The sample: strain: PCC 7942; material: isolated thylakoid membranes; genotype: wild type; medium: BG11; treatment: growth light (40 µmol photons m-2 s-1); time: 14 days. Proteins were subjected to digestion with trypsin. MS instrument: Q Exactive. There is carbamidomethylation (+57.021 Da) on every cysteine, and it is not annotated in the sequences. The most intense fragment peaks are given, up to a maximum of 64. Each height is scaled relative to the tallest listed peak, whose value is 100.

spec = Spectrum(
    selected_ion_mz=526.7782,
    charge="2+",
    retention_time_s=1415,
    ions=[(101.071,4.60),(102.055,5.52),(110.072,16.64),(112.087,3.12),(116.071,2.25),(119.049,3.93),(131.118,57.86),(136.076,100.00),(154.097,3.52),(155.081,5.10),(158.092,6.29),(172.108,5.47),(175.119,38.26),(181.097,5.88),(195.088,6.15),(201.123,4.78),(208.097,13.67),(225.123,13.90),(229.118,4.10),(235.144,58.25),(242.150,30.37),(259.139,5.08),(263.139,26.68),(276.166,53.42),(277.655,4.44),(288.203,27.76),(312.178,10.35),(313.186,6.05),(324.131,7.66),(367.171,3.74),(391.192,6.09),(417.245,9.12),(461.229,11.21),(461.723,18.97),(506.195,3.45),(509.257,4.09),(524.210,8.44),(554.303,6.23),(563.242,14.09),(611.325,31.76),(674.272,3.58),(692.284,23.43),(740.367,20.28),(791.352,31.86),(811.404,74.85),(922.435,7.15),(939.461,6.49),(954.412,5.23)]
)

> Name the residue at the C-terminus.
R, that is, arginine.

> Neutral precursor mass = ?
In daltons, 1051.542, from (m/z − 1.00728) × 2.

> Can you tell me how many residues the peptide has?
It has 9 residues.

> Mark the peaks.
y1: 175.119
y2: 288.203
y3: 417.245
y4: 554.303
y4(2+): 277.655
y5: 611.325
y6: 740.367
y7: 811.404
y8: 939.461
b2: 242.150
b3: 313.186
y1-NH3: 158.092
y8-NH3: 922.435
y8-H2O(2+): 461.229
y8-NH3(2+): 461.723
b2-NH3: 225.123
internal GH: 195.088
internal EGH: 324.131
imm Q: 101.071
imm E: 102.055
imm H: 110.072
imm R-NH3: 112.087

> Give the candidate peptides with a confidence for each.
LQAEGHELR (0.99)
Apparently also in the isolation window: VYVEGDDTR/2 at m/z 527.25, with b2 263.139, y2 276.166, y3 391.192, y5 563.242, y6 692.284, y7 791.352, y8 954.412